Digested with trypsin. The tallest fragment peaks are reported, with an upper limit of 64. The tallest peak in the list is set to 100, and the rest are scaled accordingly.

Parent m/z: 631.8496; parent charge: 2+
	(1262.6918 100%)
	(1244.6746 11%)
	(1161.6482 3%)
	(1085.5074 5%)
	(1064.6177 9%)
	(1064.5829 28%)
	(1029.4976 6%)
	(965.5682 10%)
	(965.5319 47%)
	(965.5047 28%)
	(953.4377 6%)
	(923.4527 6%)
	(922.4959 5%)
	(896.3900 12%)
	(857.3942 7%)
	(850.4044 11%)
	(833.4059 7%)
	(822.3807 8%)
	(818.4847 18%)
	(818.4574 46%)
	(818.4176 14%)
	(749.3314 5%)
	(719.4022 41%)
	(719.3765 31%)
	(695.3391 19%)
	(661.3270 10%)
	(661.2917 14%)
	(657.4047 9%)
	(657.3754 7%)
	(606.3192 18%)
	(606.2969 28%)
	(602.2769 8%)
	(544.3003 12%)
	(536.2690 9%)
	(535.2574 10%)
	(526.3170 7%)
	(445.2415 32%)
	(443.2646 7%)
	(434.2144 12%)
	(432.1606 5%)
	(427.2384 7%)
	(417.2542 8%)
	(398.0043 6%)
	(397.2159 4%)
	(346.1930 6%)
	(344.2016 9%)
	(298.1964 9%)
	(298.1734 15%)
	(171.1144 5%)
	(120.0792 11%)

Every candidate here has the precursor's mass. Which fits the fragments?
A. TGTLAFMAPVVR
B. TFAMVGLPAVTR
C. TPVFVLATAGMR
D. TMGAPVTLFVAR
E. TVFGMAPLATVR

Selected: C, TPVFVLATAGMR.

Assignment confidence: 99%
Peaks accounted for: 965.5319 y9, 818.4574 y8, 445.2415 b4, 719.3765 y7, 606.2969 y6, 1064.5829 y10, 298.1734 b3, 434.2144 y4, 544.3003 b5, 120.0792 imm. F, 535.2574 y5, 657.4047 b6, 443.2646 internal-PVFV, 427.2384 b4-H2O, 171.1144 a2, 1161.6482 y11